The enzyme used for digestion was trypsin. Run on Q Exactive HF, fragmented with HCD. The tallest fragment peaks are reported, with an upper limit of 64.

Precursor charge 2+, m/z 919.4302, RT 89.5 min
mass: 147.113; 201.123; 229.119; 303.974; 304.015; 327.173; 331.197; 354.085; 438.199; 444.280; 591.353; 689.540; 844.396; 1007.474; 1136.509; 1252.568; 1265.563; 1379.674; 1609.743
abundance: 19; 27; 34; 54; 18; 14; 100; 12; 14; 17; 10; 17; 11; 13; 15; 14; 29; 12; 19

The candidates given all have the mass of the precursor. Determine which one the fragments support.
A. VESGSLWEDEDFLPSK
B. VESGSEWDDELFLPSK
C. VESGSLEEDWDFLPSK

Option C: VESGSLEEDWDFLPSK. Matched ions (b and y): 7 for A, 6 for B and 9 for C.

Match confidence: 0.99
Assignments: 331.197 is y3, 229.119 is b2, 1265.563 is y10, 201.123 is a2, 147.113 is y1, 1609.743 is y14, 444.280 is y4, 1136.509 is y9, 1007.474 is y8, 591.353 is y5